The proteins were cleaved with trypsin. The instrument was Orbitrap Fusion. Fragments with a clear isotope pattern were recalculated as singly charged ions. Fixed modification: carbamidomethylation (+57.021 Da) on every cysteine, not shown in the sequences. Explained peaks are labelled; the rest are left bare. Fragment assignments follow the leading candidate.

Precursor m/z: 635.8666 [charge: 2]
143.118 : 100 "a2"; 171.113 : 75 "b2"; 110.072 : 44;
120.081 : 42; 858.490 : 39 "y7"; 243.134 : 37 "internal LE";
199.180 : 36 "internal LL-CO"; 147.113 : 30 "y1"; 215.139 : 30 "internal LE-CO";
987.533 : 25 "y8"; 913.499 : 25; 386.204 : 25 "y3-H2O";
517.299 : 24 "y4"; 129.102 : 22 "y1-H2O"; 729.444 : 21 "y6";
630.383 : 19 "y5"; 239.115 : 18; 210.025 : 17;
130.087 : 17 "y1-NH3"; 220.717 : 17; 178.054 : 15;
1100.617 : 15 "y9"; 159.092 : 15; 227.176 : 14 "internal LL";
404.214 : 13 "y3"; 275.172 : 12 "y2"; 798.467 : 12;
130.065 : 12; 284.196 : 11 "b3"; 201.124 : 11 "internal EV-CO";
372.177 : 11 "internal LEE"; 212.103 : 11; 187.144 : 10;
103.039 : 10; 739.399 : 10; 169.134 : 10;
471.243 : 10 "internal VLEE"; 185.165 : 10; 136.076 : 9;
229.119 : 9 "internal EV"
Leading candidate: AVLEEVLLEQK
P(correct): 99%
Chemical formula: C57H99N13O19 | Mass error: +0.5 ppm | Neutral mass: 1269.719 Da | Residues whose order the peaks leave open: A1-V2